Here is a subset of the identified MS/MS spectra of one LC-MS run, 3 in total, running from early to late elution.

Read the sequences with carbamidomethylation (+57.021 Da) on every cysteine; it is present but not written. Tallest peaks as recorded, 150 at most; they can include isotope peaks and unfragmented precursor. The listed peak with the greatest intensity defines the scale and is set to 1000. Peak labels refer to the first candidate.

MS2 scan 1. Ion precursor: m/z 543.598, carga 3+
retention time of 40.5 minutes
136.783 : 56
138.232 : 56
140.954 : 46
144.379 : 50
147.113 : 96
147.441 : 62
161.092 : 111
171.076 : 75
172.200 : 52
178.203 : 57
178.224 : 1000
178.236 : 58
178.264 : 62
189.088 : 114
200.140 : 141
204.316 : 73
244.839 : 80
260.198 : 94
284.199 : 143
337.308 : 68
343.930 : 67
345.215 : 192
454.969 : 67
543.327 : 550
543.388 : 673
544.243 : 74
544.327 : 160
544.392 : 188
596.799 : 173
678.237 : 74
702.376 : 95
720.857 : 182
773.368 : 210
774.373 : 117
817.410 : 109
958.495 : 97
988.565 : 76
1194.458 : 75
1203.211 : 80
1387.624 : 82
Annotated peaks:
- y_1, 147.113
- y_3, 345.215
- y_7, 773.368
- y_9, 958.495
- y_11^2+, 596.799
- y_13^2+, 720.857
- b_2, 189.088
- b_2-H2O, 171.076
- a_2, 161.092
- y_7 isotope, 774.373
Proposed peptide: TSTFFSGKPSEDPTK
Match probability: 90%
Elemental formula: C72H109N17O26

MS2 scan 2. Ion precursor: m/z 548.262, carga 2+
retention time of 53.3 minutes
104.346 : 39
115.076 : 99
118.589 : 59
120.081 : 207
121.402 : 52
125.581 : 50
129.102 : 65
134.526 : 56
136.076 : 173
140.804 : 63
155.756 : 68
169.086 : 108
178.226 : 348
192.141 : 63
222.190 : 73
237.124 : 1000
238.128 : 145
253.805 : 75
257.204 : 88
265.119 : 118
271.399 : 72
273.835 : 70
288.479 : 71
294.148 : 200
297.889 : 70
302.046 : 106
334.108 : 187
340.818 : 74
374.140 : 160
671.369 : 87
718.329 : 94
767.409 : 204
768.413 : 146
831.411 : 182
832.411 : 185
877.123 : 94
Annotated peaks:
- y_2, 294.148
- y_5, 718.329
- y_6, 831.411
- b_2, 265.119
- y_1-H2O, 129.102
- y_6-CH4SO, 767.409
- a_2, 237.124
- imm. F, 120.081
- imm. Y, 136.076
- a_2 isotope, 238.128
- y_6-CH4SO isotope, 768.413
- y_6 isotope, 832.411
Proposed peptide: TYLNYFM(+15.99)K
Match probability: 90%
Elemental formula: C52H74N10O14S

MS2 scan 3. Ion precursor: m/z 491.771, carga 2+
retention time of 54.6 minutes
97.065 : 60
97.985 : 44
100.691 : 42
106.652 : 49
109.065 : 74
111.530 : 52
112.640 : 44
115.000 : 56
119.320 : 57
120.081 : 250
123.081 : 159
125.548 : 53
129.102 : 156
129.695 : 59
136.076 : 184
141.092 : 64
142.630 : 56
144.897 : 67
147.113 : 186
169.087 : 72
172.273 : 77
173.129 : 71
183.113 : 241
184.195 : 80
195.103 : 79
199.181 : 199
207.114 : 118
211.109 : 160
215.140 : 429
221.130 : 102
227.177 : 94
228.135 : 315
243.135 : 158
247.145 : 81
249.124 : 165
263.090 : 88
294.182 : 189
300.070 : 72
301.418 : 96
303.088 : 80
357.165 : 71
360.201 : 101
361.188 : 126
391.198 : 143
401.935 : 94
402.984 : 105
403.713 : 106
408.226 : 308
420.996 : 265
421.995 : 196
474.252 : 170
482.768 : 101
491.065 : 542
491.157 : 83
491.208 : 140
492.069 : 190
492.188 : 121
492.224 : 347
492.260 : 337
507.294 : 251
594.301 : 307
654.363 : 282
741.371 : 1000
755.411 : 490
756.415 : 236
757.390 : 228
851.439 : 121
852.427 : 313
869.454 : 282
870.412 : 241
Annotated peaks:
- y_1, 147.113
- y_2, 294.182
- y_3, 408.226
- y_4, 507.294
- y_5, 654.363
- y_6, 755.411
- y_7, 869.454
- b_2, 228.135
- y_1-H2O, 129.102
- y_3-NH3, 391.198
- y_7-H2O, 851.439
- y_7-NH3, 852.427
- b_2-NH3, 211.109
- precursor-H2O^2+, 482.768
- internal-FVN, 361.188
- imm. F, 120.081
- y_6 isotope, 756.415
Proposed peptide: LNTFVNFK
Match probability: 99%
Elemental formula: C47H71N11O12

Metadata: Taxonomy: Plasmodium berghei ANKA. The sample: strain: ANKA. Digest: trypsin. These spectra were measured on Orbitrap Fusion Lumos.